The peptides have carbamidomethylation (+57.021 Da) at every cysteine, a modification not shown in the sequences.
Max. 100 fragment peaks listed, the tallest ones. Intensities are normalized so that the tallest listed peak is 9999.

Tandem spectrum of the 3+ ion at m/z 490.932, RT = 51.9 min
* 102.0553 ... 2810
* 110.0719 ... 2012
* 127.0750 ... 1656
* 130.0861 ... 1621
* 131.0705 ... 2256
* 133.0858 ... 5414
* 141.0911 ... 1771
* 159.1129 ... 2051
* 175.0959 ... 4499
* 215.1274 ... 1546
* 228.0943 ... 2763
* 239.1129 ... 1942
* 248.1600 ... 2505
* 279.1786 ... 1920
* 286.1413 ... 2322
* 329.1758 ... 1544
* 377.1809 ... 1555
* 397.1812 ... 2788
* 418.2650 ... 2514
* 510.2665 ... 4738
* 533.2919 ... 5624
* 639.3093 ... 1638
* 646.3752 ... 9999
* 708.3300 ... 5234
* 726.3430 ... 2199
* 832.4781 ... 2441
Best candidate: HTASLESVLDGLTK
Confidence: near certain
Mods: none; Chemical formula: C63H107N17O23; Calculated mass: 1469.7726 Da; Explained intensity: 65%; Cleavages seen: 9 of 13; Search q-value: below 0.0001; Protein: Proline--tRNA ligase (proS, B8GWT1); Residues whose order the peaks leave open: H1-T2, A3-S4, G11-L12, T13-K14
Assignments: [(248.16, "y2"), (418.27, "y4"), (533.29, "y5"), (646.38, "y6"), (832.48, "y8"), (239.11, "b2"), (397.18, "b4"), (510.27, "b5"), (639.31, "b6"), (726.34, "b7"), (130.09, "y1-NH3"), (708.33, "b7-H2O"), (286.14, "LDG internal"), (102.06, "imm E"), (110.07, "imm H")]

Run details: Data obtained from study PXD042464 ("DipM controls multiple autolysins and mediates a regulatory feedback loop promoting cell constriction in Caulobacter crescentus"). The sample is from Caulobacter vibrioides. Sample conditions: strain: NA1000 derivative; material: cells; extract: anti-FLAG co-immunoprecipitation after formaldehyde crosslinking. Proteins were subjected to digestion with trypsin. The spectra come from Q Exactive Plus, and fragmentation was by HCD.